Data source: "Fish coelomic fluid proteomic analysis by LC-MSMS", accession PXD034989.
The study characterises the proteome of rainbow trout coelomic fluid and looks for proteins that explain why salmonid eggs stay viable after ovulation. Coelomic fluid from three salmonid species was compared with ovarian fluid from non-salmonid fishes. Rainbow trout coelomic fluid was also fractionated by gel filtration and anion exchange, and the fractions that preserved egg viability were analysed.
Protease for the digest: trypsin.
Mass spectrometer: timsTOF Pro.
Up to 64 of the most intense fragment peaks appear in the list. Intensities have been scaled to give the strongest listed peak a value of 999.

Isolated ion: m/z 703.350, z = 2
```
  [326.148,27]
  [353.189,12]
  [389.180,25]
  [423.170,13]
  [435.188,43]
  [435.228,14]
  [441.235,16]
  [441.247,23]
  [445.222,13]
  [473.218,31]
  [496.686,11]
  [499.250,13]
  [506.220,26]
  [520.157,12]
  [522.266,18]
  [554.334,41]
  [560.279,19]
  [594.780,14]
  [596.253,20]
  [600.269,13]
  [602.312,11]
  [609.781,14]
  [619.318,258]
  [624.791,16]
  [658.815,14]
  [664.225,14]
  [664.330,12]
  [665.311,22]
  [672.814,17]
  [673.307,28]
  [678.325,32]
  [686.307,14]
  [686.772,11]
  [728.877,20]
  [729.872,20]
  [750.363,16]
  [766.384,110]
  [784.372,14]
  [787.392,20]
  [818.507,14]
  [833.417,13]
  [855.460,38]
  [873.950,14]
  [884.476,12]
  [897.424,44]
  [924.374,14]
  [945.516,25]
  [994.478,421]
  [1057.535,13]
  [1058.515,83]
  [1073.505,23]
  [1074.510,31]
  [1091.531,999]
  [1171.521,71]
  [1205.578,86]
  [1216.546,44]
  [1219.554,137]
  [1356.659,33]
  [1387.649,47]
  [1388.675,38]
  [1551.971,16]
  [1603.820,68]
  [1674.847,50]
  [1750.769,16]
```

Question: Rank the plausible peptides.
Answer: SLNPPMFPSPYR
Confidence in the match: very high
Could also be: none

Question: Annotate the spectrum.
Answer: y3 = 435.228, y4 = 522.266, y5 = 619.318, y6 = 766.384, y7 = 897.424, y8 = 994.478, y9 = 1091.531, y10 = 1205.578, y9-17 = 1074.510, y10-17^2+ = 594.780, int PPMF = 473.218

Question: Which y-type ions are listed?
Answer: y3, y4, y5, y6, y7, y8, y9 and y10.

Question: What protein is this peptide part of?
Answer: Clusterin (LOC100136120, A0A8C7V0R2, Oncorhynchus mykiss), residues 201 to 212 (other genes whose proteins hold it: 3).